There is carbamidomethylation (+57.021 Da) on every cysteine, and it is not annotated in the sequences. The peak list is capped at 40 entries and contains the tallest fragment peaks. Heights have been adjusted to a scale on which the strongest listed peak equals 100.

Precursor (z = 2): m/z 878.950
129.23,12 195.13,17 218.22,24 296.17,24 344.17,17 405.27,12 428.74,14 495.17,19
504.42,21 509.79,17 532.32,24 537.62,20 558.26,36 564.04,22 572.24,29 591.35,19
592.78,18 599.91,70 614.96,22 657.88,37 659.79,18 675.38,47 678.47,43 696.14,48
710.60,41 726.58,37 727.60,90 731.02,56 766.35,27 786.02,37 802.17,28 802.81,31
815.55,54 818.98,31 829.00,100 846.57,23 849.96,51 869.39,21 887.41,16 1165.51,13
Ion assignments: 129.23 y1-H2O, 195.13 b2, 218.22 y2, 296.17 b3, 405.27 a4, 504.42 a5, 509.79 b11++, 532.32 b5, 537.62 y5, 846.57 a9
Sequence: HGTHVAGTIGSTTYGVAK
Confidence in the match: 35%
Lower-ranked matches: something else 65%
Measured neutral mass: 1755.885 Da

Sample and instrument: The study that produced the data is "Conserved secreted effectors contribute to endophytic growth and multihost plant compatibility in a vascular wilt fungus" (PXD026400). Sample organism: Fusarium oxysporum f. sp. lycopersici 4287. Recorded for this sample: strain: 4287; extract: secreted proteins, 3 kDa cutoff concentrate, in-gel trypsin digest. Enzyme: trypsin. Tandem mass spectra were obtained on LTQ Orbitrap Elite. MS2 resolution: low (0.5 m/z tolerance).